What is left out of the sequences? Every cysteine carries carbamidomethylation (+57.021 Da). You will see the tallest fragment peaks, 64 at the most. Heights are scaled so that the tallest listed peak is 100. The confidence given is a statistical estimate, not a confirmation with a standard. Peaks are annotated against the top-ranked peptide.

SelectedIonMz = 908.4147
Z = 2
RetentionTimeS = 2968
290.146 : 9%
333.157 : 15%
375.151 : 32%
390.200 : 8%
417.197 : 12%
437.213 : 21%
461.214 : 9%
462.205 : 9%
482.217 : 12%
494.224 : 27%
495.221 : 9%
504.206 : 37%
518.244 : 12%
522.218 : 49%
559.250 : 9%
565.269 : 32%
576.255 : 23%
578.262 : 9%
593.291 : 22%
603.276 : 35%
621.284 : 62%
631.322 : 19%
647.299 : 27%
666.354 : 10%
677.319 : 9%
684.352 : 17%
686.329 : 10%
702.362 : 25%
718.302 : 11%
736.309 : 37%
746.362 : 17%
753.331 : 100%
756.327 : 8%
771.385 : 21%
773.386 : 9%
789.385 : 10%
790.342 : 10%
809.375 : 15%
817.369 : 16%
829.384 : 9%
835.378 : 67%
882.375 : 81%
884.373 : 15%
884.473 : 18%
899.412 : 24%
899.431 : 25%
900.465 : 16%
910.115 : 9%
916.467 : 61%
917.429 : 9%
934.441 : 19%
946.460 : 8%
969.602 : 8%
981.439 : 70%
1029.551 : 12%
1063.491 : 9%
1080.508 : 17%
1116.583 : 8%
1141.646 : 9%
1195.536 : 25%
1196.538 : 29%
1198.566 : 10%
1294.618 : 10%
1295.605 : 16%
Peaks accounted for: 290.146 is y2, 375.151 is b4, 437.213 is y3, 482.217 is y8-H2O++, 494.224 is a5, 504.206 is b5-H2O, 522.218 is b5, 565.269 is y4, 593.291 is a6, 603.276 is b6-H2O, 621.284 is b6, 718.302 is b7-H2O, 736.309 is b7, 753.331 is y6, 817.369 is b8-H2O, 829.384 is y14++, 835.378 is b8, 882.375 is y7, 899.412 is precursor-H2O++, 934.441 is b9, 981.439 is y8, 1063.491 is b10, 1080.508 is y9, 1195.536 is y10, 1196.538 is y10 isotope, 1294.618 is y11
Proposed peptides:
- GTDTFVDVVEGMQFDR (confidence 0.99)
Chemical formula: C78H118N20O28S
Theoretical neutral mass: 1814.8145 Da
Share of listed intensity explained: 61%
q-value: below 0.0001
Residues the ladder does not order: G1-T2, D3-T4, G11-M12, D15-R16

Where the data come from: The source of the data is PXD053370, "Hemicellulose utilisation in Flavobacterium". organism=Flavobacterium sp. F52. Sample details: material: whole cells; medium: minimal A medium with glucose. The protein sample was treated with trypsin for digestion. Source instrument: Orbitrap Fusion.